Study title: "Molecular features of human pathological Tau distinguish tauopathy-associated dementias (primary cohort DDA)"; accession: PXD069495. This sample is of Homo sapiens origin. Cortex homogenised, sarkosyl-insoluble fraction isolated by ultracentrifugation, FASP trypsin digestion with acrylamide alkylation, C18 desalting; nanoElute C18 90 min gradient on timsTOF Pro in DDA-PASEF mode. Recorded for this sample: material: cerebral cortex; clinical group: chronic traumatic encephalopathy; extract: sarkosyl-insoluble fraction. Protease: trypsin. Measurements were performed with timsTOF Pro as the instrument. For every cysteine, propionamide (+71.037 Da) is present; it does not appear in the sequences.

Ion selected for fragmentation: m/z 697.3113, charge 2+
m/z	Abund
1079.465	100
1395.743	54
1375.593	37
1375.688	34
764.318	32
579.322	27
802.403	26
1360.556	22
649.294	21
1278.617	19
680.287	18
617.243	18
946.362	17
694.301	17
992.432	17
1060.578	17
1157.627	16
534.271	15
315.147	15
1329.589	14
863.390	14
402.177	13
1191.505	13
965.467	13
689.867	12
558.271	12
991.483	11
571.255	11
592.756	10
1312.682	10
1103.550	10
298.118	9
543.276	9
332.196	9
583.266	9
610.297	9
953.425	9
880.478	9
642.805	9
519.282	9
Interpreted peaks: 298.118 [b2-NH3], 315.147 [b2], 332.196 [y3], 402.177 [b3], 534.271 [y5], 649.294 [y6], 764.318 [y7], 863.390 [y8], 992.432 [y9], 1079.465 [y10]
Top candidate: WQSEVDDAMQGK, firm
Mods: none; Error: +7.2 ppm; Cleavages seen: 7 of 11; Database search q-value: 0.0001; Source protein: Probable E3 ubiquitin-protein ligase HECTD4 (HECTD4, Q9Y4D8); Protein positions: 968-979; Protein's organism: Homo sapiens; Observed mass: 1392.608 Da; Order not fixed by the main ion series: W1-Q2, A8-M9, Q10-K12